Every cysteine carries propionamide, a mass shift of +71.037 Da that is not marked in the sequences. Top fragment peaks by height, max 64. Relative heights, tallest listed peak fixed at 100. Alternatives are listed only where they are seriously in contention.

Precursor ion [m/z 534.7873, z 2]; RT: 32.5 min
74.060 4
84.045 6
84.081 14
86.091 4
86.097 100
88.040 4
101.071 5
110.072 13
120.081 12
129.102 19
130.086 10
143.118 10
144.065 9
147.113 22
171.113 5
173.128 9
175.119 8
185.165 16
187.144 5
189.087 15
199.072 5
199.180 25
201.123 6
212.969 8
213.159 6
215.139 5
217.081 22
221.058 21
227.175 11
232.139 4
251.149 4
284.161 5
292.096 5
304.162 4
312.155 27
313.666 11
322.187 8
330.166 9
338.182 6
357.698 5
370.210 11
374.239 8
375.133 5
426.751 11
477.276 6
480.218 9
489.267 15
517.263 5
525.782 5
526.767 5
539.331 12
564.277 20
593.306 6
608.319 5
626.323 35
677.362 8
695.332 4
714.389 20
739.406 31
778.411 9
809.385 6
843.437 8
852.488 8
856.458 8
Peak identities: 74.060 imm T, 84.081 imm K-NH3, 86.097 imm L/I, 88.040 a1, 110.072 imm H, 129.102 y1-H2O, 130.086 y1-NH3, 147.113 y1, 187.144 internal-TI-CO, 189.087 a2, 199.072 b2-H2O, 199.180 internal-IL-CO, 215.139 internal-TI, 217.081 b2, 227.175 internal-IL, 251.149 internal-LH, 312.155 b3-H2O, 313.666 y5^2, 330.166 b3, 370.210 y6^2, 374.239 y3, 426.751 y7^2, 477.276 y8^2, 480.218 internal-LHDN, 489.267 y4, 525.782 precursor-H2O^2, 608.319 y5-H2O, 626.323 y5, 695.332 b6, 739.406 y6, 809.385 b7, 852.488 y7
Match: DTILHDNLK, almost certain
Elemental formula: C46H77N13O16
Calculated monoisotopic mass: 1067.5611 Da
Precursor error: -1.0 ppm
Intensity explained: 64%
Bonds covered: 8 of 8
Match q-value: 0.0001
Precursor neutral mass: 1067.560 Da
Residues the ladder does not order: none

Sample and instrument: The sample was obtained from Bos taurus. Experimental condition: strain: German Holstein; material: kidney cortex and medulla; medium: total mixed ration, 15% crude protein. Protein digestion was performed with trypsin. Mass spectrometer: Q Exactive HF.